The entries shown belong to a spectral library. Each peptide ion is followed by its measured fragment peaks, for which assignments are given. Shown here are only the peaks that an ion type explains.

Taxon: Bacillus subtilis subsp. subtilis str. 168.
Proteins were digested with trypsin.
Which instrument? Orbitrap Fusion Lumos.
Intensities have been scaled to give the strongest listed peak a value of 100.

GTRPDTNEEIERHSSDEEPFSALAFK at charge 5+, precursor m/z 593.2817
120.081 <17> <immonium F>
129.102 <4> <y1-H2O>
131.081 <3> <a2>
147.113 <5> <y1>
159.076 <3> <b2>
256.166 <2> <internal-ALA>
272.160 <4> <internal-SAL>
275.173 <4> <y5²⁺>
294.181 <11> <y2>
318.689 <10> <y6²⁺>
365.218 <18> <y3>
436.198 <3> <b8²⁺>
440.750 <12> <y8²⁺>
478.302 <21> <y4>
527.256 <3> <b5>
549.339 <16> <y5>
589.679 <11> <parent-H2O⁵⁺>
589.880 <25> <parent-NH3⁵⁺>
590.080 <25> <parent-NH3⁵⁺+i>
590.281 <15> <parent-NH3⁵⁺+2i>
590.482 <20> <parent-NH3⁵⁺+3i>
608.941 <15> <b16³⁺>
636.371 <56> <y6>
651.956 <38> <b17³⁺>
694.969 <100> <b18³⁺>
727.320 <29> <b19³⁺>
727.655 <53> <b19³⁺+i>
742.345 <3> <b7>
776.342 <14> <b20³⁺>
783.439 <10> <y7>
805.353 <7> <b21³⁺>
880.492 <6> <y8>
912.909 <6> <b16²⁺>
977.429 <5> <b17²⁺>
1032.945 <2> <b18-H2O²⁺>
1041.949 <6> <b18²⁺>
1042.452 <13> <b18²⁺+i>
P(correct): 0.99